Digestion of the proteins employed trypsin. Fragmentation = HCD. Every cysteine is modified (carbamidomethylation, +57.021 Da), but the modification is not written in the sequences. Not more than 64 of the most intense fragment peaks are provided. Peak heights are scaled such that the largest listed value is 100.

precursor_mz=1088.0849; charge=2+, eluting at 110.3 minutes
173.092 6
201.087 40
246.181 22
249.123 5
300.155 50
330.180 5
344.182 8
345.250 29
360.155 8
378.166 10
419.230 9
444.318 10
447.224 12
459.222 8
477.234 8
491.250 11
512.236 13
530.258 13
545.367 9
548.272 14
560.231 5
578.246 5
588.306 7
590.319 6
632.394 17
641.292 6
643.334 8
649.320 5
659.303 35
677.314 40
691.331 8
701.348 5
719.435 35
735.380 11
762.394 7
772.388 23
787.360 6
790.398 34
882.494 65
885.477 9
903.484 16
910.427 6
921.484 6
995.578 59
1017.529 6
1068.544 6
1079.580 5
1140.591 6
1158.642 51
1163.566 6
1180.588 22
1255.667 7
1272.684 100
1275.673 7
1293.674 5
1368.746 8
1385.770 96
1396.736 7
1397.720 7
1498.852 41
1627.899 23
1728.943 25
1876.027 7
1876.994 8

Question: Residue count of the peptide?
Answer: The peptide has 19 residues.

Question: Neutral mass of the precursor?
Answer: In daltons, 2174.155, from (m/z − 1.00728) × 2.

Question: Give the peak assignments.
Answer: y2 +VK (246.181) | y3 +V (345.250) | y4 +V (444.318) | y5 +T (545.367) | y6 +S (632.394) | y7 +S (719.435) | y8 +Y (882.494) | y9 +I (995.578) | y10 +Y (1158.642) | y11 +N (1272.684) | y12 +L (1385.770) | y13 +I (1498.852) | y14 +E (1627.899) | y15 +T (1728.943) | y16 +F (1876.027) | b2 +AE (201.087) | b3 +V (300.155) | b4 +F (447.224) | b5 +T (548.272) | b6 +E (677.314) | b7 +I (790.398) | b8 +L (903.484) | b9 +N (1017.529) | b10 +Y (1180.588) | b11 +I (1293.674) | y11-17 (1255.667) | y12-17 (1368.746) | b5-18 (530.258) | b6-18 (659.303) | b7-18 (772.388) | b8-18 (885.477) | b10-17 (1163.566) | b11-18 (1275.673) | a2 (173.092) | a4 (419.230) | a6 (649.320) | int FT (249.123) | int TEI (344.182) | int FTE-18 (360.155) | int FTE (378.166) | int EVFT (477.234) | int FTEI (491.250)

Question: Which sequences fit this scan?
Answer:
1. AEVFTEILNYIYSSTVVVK (99%)

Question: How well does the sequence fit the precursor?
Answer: Referenced to the computed m/z of 1088.0828, the error is +1.9 ppm.